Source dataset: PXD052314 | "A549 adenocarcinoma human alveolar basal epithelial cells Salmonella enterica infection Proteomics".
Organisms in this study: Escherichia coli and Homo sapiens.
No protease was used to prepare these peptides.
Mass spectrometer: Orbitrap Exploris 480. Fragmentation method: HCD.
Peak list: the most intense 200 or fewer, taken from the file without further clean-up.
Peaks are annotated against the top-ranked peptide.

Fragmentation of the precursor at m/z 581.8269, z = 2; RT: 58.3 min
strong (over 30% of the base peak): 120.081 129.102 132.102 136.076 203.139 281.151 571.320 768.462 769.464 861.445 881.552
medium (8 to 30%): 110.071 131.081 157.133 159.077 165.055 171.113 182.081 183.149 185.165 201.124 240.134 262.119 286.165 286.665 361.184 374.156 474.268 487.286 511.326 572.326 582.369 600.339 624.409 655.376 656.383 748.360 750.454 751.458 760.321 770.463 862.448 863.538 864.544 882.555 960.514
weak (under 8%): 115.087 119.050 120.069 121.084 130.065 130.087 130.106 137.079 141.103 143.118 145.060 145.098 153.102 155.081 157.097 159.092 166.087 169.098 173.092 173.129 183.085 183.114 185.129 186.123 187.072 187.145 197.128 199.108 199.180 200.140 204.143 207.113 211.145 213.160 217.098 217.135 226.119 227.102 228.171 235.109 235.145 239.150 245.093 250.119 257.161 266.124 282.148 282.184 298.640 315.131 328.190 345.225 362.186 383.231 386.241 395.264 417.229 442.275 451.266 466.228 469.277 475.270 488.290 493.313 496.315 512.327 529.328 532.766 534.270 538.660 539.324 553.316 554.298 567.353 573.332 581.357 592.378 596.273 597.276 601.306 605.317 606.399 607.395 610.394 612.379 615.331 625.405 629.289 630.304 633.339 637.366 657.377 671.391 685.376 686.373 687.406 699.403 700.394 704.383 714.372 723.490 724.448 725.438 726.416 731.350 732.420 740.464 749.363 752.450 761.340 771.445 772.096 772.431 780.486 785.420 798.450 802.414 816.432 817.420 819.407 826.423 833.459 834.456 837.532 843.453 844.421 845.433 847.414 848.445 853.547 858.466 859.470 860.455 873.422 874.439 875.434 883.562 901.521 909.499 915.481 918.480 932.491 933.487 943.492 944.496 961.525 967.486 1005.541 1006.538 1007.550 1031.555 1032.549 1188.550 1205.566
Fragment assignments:
y1 +I 132.102
y2 +A 203.139
y9++ 451.266
b2 +FN 262.119
b5 +SGK 534.270
b6 +V 633.339
b7 +D 748.360
b8 +I 861.445
b9 +V 960.514
b10 +A 1031.555
y2-H2O 185.129
y7-NH3 740.464
b2-NH3 245.093
b6-H2O 615.331
b8-NH3 844.421
b9-NH3 943.492
imm(F) 120.081
imm(F) isotope 121.084
y2 isotope 204.143
b7 isotope 749.363
b8 isotope 862.448
b9-NH3 isotope 944.496
b9 isotope 961.525
b10 isotope 1032.549
Top hit: FNSGKVDIVAI (confidence 99%)
Modified residues: none
Formula: C53H87N13O16
Calculated monoisotopic mass: 1161.6394 Da
Precursor mass error: -0.1 ppm
Intensity explained: 18%
Backbone bonds with an ion: 7 of 10
Protein match: Glyceraldehyde-3-phosphate dehydrogenase (GAPDH, P04406)
Species: Homo sapiens
Observed mass: 1161.639 Da
Residues whose order the peaks leave open: F1-N2, S3-K5
Likely also present: KSSYYMIGEQKFSSLPLGRE/4 at m/z 580.80, with y3 361.184, b4 466.228, y4 474.268, y5 571.320, b5 629.289, y8 858.466, b7 873.422, y9 1005.541